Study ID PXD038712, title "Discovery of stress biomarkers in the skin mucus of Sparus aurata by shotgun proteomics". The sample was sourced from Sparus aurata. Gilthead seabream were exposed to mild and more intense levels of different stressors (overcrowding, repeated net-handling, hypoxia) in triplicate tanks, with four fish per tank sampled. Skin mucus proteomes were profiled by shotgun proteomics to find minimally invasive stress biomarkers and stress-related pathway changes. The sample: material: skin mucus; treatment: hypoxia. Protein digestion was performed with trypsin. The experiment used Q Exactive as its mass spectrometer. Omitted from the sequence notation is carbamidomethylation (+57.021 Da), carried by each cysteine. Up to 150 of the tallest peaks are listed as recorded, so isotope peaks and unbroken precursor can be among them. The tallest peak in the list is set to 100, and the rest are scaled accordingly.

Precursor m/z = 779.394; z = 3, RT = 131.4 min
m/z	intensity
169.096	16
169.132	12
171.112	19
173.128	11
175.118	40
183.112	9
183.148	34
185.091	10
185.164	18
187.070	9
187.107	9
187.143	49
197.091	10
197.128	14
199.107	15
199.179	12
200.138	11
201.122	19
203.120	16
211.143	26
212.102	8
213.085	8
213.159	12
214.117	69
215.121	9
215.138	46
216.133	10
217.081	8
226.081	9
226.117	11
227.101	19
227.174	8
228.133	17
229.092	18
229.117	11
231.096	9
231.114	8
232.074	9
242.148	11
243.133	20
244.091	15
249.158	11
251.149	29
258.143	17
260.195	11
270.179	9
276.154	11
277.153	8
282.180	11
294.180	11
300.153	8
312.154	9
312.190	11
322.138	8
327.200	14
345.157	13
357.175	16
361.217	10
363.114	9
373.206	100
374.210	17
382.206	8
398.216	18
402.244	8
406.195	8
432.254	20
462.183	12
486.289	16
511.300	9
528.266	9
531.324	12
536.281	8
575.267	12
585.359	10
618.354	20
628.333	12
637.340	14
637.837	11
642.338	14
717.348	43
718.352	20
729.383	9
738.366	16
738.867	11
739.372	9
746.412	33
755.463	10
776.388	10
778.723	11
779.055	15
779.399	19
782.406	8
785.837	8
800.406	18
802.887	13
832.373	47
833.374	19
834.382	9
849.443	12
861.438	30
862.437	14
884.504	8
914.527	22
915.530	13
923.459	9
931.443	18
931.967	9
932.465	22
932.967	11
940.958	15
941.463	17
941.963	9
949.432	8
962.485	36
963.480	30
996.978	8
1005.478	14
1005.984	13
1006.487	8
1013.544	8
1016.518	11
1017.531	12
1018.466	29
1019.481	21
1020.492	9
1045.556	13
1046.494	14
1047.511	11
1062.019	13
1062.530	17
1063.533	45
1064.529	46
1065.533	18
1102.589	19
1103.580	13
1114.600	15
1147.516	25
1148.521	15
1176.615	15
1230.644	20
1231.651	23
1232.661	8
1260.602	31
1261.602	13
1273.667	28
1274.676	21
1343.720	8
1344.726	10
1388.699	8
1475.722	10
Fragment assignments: y1 +R at 175.12; y3 +VQ at 402.24; y6 +GEE at 717.35; y7 +D at 832.37; y8 +V at 931.44; y9 +S at 1018.47; y10 +E at 1147.52; y11 +L at 1260.60; y12 +K at 1388.70; y13 +S at 1475.72; y13^2 at 738.37; y14^2 +E at 802.89; y16^2 +YL at 940.96; y17^2 +E at 1005.48; y18^2 +L at 1062.02; b2 +VN at 214.12; b3 +L at 327.20; b2-NH3 at 197.09; internal NLE at 357.18; internal LEY at 406.20; b2 13C at 215.12; y6 13C at 718.35; y13^2 13C at 738.87; y13^2 13C2 at 739.37; y7 13C at 833.37; y7 13C2 at 834.38; y16^2 13C at 941.46; y16^2 13C2 at 941.96; y17^2 13C at 1005.98; y17^2 13C2 at 1006.49; y18^2 13C at 1062.53; y10 13C at 1148.52; y11 13C at 1261.60
Peptide call: VNLEYLESKLESVDGEEVQR
Probability correct: 99%
Chemical formula: C100H162N26O38; Calculated monoisotopic mass: 2335.1543 Da; Cleavages seen: 14 of 19; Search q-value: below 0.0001; Source protein: Armadillo like helical domain containing 3 (ARMH3, A0A671TNX2); Protein positions: 71-90; Organism: Sparus aurata; Residues the ladder does not order: V1-N2, Y5-L6, G15-E17, V18-Q19